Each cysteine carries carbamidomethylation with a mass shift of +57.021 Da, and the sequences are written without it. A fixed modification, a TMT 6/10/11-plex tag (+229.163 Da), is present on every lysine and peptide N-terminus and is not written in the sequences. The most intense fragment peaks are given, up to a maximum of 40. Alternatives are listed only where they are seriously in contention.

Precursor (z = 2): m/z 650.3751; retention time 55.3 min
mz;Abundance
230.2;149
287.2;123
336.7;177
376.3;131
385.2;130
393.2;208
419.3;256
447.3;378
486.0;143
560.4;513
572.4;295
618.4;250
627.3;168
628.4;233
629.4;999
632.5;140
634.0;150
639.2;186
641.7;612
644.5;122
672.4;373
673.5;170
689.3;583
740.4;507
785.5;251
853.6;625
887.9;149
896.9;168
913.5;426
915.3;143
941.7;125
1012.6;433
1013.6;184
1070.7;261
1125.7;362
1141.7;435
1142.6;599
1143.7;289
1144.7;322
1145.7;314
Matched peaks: 628.4: y5, 853.6: y7, 1013.6: y8, 287.2: b1, 447.3: b2, 672.4: b4, 785.5: b5, 913.5: b6, 1012.6: b7, 1125.7: b8, 419.3: a2, 641.7: parent-H2O(2+), 673.5: b4 13C
Match: GCPQLQVLR
Posterior probability: 0.99
Modifications: only the fixed ones
Elemental formula: C53[13C]4H99N16[15N]O15S
Share of listed intensity explained: 37%
Cleavages seen: 7 of 8
Measured neutral mass: 1298.736 Da
Order taken from the database: P3-Q4

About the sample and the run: The sample was taken from Homo sapiens. Experimental condition: run type: fraction series; strain: Jurkat; material: cells; health: T-cell acute lymphoblastic leukemia cell line; time: 4 hours; tmt channels: vehicle (DMSO) x3, ALV1 1 µM, ALV2 1 µM; fraction: 11. The proteins underwent trypsin digestion. How were the spectra acquired? On Orbitrap Fusion Lumos, using CID. Expect fragment mass errors of up to 0.5 m/z.